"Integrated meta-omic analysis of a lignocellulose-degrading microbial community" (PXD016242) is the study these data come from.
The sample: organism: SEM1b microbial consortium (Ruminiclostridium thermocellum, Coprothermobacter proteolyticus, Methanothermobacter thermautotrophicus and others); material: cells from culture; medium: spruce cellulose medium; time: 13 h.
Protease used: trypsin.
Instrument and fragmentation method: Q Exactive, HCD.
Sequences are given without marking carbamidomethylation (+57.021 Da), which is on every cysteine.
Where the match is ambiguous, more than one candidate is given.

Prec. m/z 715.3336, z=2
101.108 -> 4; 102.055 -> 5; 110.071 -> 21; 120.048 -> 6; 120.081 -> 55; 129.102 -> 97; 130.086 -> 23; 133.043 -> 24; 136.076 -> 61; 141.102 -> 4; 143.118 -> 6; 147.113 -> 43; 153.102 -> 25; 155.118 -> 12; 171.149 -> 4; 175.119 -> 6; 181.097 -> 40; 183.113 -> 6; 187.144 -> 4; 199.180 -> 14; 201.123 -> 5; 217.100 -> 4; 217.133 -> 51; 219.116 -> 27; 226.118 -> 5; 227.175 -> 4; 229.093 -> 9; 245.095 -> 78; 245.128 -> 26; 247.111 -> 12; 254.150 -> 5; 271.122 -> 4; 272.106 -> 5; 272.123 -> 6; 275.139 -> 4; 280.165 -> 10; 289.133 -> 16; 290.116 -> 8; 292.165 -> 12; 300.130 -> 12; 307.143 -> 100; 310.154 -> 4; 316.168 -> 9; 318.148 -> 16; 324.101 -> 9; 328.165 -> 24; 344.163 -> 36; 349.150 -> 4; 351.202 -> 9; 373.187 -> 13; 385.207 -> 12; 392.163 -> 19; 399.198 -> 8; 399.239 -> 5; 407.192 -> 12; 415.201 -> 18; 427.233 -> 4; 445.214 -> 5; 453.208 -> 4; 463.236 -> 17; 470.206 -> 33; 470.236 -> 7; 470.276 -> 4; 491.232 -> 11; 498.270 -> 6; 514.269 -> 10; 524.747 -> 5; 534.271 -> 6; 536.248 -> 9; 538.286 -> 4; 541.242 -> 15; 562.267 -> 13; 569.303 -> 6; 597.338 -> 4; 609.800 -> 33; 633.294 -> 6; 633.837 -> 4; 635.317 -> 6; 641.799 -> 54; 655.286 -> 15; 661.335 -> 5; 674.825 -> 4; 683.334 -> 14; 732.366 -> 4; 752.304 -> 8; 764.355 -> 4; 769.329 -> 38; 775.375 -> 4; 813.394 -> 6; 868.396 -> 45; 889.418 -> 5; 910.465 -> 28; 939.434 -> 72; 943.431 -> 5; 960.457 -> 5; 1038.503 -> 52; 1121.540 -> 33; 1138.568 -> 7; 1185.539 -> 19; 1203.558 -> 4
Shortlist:
1) FPM(ox)VAVNNAYCK - near certain
Modified residues: oxidation on M3 | Formula: C63H96N16O18S2 | Share of listed intensity explained: 77% | Backbone bonds with an ion: 11 of 11 | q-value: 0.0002 | Protein: Adenosylhomocysteinase (ahcY, A3DEQ3) | Species: Acetivibrio thermocellus | Observed mass: 1428.653 Da | Order not shown by the fragments: none
Peak annotations: 101.108 (K immonium), 120.081 (F immonium), 129.102 (y1-H2O), 130.086 (y1-NH3), 133.043 (C(cam) immonium), 136.076 (Y immonium), 147.113 (y1), 217.100 (int. PM(ox)-CO), 217.133 (a2), 219.116 (int. M(ox)V-CO), 229.093 (int. NN), 245.095 (int. PM(ox)), 245.128 (b2), 247.111 (int. M(ox)V), 289.133 (y2-H2O), 290.116 (y2-NH3), 300.130 (int. NNA), 307.143 (y2), 318.148 (int. M(ox)VA), 324.101 (int. YC), 328.165 (b3-CH4SO), 344.163 (int. PM(ox)V), 349.150 (int. NAY), 392.163 (b3), 399.198 (int. AVNN), 415.201 (int. PM(ox)VA), 427.233 (b4-CH4SO), 463.236 (a4), 470.206 (y3), 491.232 (b4), 498.270 (b5-CH4SO), 514.269 (int. PM(ox)VAV), 534.271 (a5), 541.242 (y4), 562.267 (b5), 597.338 (b6-CH4SO), 609.800 (y11-CH4SO^2), 641.799 (y11^2), 655.286 (y5), 661.335 (b6), 683.334 (parent-CH4SO^2), 752.304 (y6-NH3), 769.329 (y6), 775.375 (b7), 868.396 (y7), 889.418 (b8), 939.434 (y8), 943.431 (b9-NH3), 960.457 (b9), 1038.503 (y9), 1121.540 (y10-CH4SO), 1185.539 (y10)